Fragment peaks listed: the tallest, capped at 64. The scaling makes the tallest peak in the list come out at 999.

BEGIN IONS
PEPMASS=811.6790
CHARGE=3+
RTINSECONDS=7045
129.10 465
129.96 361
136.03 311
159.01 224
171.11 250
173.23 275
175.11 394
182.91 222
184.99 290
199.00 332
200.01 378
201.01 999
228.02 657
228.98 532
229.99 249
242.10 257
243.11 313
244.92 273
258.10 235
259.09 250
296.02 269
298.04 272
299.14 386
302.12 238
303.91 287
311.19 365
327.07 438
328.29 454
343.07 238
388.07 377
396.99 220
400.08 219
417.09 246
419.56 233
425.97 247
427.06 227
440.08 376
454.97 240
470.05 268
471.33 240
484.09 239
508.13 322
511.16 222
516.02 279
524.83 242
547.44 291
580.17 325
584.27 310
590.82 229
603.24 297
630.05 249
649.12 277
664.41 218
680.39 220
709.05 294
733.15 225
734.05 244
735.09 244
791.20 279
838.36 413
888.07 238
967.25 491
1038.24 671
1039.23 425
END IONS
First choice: DLAEM[Oxidation]QEWM[Oxidation]TQAEEEYLER
Match probability: 99%
Could also be: -
PTMs: oxidation on M5 and oxidation on M9; Molecular formula: C102H153N25O40S2; Matched intensity: 30%; Bonds covered: 8 of 18; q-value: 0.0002; Protein match: Utrophin (UTRN, P46939); Residues: 1133-1151; Taxon: Homo sapiens; Observed mass: 2432.015 Da; Order taken from the database: D1-Q11
Annotated peaks:
136.03 → imm Y
159.01 → imm W
175.11 → y1
201.01 → a2
303.91 → y2
400.08 → y3-NH3
417.09 → y3
419.56 → y6++
484.09 → y7++
580.17 → y4
709.05 → y5
734.05 → b12++
838.36 → y6
967.25 → y7
1038.24 → y8
1039.23 → y8 isotope

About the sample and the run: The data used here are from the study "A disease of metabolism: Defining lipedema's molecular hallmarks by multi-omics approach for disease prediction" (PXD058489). Material from Homo sapiens was analysed. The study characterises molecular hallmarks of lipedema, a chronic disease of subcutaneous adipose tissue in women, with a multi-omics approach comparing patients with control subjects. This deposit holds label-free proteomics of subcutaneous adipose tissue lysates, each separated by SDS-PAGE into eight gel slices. Experimental condition: run type: fraction series; material: subcutaneous adipose tissue; fraction: gel slice 1. The peptides result from digestion with trypsin. Spectra were acquired on Orbitrap Fusion Lumos. Fragment m/z values are accurate only to about 0.5.